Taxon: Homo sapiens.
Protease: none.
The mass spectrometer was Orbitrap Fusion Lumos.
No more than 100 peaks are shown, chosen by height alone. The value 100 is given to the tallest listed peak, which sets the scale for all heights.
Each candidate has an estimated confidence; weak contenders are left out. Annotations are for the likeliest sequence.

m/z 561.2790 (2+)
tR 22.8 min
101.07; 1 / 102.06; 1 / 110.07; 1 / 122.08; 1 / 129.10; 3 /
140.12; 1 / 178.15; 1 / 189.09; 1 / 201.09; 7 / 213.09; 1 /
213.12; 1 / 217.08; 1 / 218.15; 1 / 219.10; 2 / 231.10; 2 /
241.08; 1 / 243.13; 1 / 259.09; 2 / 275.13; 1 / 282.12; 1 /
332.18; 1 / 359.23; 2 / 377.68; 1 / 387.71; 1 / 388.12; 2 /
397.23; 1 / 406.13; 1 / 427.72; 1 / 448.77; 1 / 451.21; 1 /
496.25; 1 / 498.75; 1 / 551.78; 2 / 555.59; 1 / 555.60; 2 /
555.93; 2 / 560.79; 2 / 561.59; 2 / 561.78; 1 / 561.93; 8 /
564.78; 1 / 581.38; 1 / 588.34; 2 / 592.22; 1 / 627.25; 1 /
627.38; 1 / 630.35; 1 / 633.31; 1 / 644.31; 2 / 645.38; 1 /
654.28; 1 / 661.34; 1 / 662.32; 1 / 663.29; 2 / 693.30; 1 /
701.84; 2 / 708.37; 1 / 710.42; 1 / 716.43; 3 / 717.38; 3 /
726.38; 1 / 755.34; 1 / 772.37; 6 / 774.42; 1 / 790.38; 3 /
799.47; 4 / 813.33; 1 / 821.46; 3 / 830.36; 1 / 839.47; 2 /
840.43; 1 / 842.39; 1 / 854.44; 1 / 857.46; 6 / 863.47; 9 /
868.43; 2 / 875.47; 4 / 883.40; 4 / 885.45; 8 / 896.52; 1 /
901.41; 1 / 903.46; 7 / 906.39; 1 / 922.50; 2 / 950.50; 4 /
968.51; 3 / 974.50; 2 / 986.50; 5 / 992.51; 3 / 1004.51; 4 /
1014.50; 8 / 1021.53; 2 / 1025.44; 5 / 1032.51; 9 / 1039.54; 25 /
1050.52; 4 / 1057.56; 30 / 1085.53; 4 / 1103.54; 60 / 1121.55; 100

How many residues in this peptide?
9 residues in total.

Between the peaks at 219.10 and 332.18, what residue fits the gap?
Gap of 113.08 observed, consistent with residue mass 113.08 for leucine or isoleucine (L/I).

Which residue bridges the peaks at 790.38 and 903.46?
Gap: 113.08 | Match: leucine or isoleucine (L/I) | Residue mass: 113.08

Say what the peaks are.
y2+ +EA 219.10
y3+ +I 332.18
y5+ +KQ 588.34
y6+ +K 716.43
y7+ +M[+15.9949] 863.47
y8+ +E 992.51
b2+ +EE 259.09
b3+ +M[+15.9949] 406.13
b5+ +KK 662.32
b6+ +Q 790.38
b7+ +I 903.46
b8+ +E 1032.51
y2-H2O+ 201.09
y7-CH4SO+ 799.47
y8-H2O+ 974.50
b2-H2O+ 241.08
b3-H2O+ 388.12
b5-H2O+ 644.31
b6-CH4SO+ 726.38
b6-H2O+ 772.37
b7-CH4SO+ 839.47
b7-H2O+ 885.45
b8-CH4SO+ 968.51
b8-H2O+ 1014.50
a1+ 102.06
a2+ 231.10
a7+ 875.47
a8+ 1004.51
parent+ 1121.55
immonium Q 101.07

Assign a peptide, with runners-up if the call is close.
EEM[+15.9949]KKQIEA
Confidence: 99%
Other contenders: none

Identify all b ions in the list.
b2, b3, b5, b6, b7 and b8.